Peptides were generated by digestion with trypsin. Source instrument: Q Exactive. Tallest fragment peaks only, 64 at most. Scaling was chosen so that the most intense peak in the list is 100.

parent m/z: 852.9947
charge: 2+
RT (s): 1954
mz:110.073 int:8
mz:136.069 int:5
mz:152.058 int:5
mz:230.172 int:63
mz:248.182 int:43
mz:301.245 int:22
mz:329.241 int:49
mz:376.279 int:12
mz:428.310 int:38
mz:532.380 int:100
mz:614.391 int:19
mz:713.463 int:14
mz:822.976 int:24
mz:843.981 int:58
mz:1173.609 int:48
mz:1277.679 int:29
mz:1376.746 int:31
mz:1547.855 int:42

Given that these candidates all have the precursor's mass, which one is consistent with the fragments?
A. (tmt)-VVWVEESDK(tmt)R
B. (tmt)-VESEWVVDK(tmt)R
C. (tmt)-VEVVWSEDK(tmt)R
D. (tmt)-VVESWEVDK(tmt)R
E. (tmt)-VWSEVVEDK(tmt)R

A, peptide (tmt)-VVWVEESDK(tmt)R. b and y ions matched: 8 for A, 4 for B, 4 for C, 6 for D and 4 for E.

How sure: confident
Ions assigned:
ion	m/z
intact tag	230.172
a(1)	301.245
b(1)	329.241
b(2)	428.310
y(2)	532.380
b(3)	614.391
b(4)	713.463
precursor-H2O(2+)	843.981
b(8)	1173.609
y(8)	1277.679
y(9)	1376.746